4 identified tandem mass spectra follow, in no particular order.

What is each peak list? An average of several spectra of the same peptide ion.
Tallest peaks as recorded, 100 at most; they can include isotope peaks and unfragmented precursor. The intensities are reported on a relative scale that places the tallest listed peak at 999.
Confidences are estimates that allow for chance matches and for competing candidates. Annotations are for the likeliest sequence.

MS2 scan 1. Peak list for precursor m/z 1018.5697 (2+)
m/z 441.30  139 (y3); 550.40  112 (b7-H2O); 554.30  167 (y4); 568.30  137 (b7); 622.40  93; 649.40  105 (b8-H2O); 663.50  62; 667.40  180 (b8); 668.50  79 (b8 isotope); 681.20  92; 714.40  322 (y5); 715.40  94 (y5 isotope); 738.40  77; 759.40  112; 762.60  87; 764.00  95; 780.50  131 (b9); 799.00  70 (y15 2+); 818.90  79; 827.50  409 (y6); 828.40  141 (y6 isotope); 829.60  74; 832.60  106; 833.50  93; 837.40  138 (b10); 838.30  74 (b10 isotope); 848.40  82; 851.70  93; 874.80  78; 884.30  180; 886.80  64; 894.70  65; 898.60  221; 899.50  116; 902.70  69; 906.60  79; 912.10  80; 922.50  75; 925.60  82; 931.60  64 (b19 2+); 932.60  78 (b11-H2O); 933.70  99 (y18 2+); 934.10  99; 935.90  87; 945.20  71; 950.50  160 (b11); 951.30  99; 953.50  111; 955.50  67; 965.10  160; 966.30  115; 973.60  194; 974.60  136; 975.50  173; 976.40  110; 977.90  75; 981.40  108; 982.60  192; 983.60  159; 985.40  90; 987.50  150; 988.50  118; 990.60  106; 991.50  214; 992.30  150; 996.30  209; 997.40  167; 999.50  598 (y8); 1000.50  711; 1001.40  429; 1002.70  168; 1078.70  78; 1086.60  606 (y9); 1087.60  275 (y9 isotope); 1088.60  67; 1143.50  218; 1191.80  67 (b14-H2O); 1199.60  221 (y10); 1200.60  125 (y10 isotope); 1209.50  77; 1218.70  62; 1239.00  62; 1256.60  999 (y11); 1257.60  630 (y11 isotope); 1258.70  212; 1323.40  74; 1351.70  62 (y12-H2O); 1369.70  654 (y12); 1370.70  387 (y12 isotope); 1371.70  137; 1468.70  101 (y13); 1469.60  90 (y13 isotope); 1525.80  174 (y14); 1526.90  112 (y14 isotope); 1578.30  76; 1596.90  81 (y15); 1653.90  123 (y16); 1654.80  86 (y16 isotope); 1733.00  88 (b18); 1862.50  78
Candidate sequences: {"VAVIGAGVIGLSTALC[Carbamidomethyl]IHER": "99%"}
Elemental formula: C89H154N26O26S; Cleavages seen: 16 of 19; Stretches of unproven order: V1-A2, V3-I4, T13-A14

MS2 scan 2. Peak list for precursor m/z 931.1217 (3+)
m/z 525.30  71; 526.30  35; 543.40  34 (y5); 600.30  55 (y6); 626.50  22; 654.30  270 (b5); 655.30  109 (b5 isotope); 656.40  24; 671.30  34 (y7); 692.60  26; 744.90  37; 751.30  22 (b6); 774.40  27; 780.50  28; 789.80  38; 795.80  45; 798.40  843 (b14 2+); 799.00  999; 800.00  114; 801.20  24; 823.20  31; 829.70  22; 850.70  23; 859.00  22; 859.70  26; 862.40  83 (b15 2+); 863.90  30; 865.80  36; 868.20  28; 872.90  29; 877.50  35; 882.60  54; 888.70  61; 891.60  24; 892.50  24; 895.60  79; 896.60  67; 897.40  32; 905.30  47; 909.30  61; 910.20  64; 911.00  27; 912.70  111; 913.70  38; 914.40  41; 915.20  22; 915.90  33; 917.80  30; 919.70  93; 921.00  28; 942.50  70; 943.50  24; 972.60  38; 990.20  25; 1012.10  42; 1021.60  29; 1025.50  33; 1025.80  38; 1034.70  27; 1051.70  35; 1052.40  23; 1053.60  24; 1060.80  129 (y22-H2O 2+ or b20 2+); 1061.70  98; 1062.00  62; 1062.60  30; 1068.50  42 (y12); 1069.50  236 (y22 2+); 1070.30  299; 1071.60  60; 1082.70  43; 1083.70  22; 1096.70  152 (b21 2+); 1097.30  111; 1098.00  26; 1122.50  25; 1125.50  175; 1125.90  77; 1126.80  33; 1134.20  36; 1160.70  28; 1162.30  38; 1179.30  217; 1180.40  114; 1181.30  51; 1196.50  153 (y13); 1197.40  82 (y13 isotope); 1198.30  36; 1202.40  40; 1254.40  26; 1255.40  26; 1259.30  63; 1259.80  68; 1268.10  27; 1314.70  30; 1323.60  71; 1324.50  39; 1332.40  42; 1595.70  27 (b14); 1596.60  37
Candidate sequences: {"Q[Gln->pyro-Glu]RQEEPPPGPQRPDQPASAAAGPGNQK": "99%"}
Elemental formula: C117H183N39O41; Cleavages seen: 7 of 26; Stretches of unproven order: Q1-E5, P7-D14, P16-A20, P23-K27

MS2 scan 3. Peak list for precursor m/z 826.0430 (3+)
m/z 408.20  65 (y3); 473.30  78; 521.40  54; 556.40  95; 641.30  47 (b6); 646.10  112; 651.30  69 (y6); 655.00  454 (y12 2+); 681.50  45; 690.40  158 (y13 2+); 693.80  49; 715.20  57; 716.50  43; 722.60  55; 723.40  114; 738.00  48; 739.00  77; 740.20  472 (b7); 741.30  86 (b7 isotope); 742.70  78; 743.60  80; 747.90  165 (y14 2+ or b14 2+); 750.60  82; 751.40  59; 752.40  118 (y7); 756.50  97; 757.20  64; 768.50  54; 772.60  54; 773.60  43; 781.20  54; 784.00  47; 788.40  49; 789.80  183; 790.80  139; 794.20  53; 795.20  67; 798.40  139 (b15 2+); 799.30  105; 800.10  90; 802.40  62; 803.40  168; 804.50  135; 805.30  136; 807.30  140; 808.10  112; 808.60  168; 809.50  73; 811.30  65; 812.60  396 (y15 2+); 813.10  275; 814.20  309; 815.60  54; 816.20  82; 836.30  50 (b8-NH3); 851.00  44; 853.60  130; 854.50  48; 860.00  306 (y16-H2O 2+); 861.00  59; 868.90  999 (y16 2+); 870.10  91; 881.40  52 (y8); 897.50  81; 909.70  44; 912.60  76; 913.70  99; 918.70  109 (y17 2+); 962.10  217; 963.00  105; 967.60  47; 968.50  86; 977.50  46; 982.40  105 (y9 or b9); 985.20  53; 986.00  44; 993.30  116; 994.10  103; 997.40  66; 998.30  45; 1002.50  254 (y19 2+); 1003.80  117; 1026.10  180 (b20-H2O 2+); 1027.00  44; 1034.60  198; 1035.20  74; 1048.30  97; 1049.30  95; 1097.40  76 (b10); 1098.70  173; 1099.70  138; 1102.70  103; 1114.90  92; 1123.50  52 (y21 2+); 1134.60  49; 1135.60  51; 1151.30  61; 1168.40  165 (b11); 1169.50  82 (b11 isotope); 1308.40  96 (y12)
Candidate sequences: {"TENQPAVLEDAPDNTETGSVC[Carbamidomethyl]TK": "99%"}
Elemental formula: C100H162N28O43S; Cleavages seen: 11 of 22; Stretches of unproven order: T1-E2, N3-Q4, P5-A6, E9-D10, P12-T15, G18-V20, C21-K23

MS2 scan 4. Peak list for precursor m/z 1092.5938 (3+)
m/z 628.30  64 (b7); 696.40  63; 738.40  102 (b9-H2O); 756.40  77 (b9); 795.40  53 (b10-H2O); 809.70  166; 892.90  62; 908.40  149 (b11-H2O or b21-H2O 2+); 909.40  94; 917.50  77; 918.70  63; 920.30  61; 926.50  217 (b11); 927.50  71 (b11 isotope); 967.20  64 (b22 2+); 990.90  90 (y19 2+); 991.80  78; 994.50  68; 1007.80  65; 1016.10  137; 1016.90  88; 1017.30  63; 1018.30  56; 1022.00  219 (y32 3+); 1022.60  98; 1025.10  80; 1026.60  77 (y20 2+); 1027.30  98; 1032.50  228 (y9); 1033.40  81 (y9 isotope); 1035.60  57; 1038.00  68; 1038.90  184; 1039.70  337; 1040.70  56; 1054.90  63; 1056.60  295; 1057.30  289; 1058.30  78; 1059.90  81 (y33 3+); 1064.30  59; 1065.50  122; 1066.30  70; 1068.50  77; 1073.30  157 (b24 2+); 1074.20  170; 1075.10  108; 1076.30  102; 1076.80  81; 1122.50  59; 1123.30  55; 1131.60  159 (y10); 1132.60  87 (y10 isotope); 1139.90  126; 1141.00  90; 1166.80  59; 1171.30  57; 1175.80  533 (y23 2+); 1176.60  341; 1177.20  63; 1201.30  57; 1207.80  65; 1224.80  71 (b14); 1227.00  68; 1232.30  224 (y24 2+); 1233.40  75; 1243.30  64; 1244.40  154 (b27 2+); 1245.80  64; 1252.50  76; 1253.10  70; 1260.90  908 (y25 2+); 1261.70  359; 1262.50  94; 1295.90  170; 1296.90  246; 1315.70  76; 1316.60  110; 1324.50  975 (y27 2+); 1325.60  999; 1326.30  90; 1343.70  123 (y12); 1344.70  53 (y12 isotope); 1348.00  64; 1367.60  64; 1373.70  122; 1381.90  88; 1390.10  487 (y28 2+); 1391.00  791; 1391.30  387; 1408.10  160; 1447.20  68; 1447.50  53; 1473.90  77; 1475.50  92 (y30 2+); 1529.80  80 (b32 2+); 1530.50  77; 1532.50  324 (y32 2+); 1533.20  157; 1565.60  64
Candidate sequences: {"VIGGGLMGAGIAQVAAATGHTVVLVDQTEDILAK": "99%"}
Elemental formula: C143H243N39O46S; Cleavages seen: 15 of 33; Stretches of unproven order: G5-L6, G8-A9, A12-V14, A16-V22, V23-L24, D26-Q27, T28-L32, A33-K34

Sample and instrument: Source species: Rattus norvegicus. Fragmentation was carried out by CID. Fragments were measured at unit resolution, so match them within 0.5 m/z.